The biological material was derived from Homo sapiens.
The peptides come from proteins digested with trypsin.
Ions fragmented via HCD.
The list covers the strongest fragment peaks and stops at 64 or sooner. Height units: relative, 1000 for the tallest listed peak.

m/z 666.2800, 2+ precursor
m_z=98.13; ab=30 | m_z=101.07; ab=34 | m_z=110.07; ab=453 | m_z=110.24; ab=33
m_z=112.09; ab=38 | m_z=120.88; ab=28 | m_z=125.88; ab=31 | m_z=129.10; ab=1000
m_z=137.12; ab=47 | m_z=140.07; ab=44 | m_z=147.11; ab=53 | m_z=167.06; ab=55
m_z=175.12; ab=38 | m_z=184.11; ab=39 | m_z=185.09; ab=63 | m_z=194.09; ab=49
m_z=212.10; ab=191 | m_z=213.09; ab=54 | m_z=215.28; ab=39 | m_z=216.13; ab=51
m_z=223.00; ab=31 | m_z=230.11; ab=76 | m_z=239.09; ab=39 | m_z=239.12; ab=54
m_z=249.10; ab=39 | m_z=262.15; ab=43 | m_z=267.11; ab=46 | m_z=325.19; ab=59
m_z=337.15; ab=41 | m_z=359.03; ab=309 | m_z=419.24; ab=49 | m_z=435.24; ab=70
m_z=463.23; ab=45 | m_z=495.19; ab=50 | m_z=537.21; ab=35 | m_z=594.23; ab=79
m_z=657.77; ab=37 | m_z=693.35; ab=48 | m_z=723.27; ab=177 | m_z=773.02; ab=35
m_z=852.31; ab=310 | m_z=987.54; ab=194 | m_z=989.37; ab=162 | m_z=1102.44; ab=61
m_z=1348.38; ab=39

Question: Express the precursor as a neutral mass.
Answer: Neutral mass = 2 × (m/z − 1.00728) = 1330.545 Da.

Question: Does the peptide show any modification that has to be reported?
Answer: Yes. Present: carbamidomethylation on C8 and deamidation on N9.

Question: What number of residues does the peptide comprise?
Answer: Residue count: 11.

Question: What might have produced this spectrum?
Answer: QTIHEEGC[Carbamidomethyl]N[Deamidated]SR
Chance of being right: 0.90
Other contenders: none in contention

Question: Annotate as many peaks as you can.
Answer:
imm. H	110.07
y7	852.31
b2-H2O	212.10
y6	723.27
y8	989.37
y5	594.23
b2	230.11
y9	1102.44
b3-H2O	325.19
b2-NH3	213.09
internal HE-CO	239.12
y8++	495.19
internal HE	267.11
b4-NH3	463.23
y2	262.15
internal HE-H2O	249.10
y1	175.12
imm. R-NH3	112.09
parent-NH3++	657.77
y4	537.21
a1	101.07

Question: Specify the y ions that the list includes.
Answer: y1, y2, y4, y5, y6, y7, y8 and y9.

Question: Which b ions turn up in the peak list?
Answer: b2.

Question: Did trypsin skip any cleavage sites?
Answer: None present.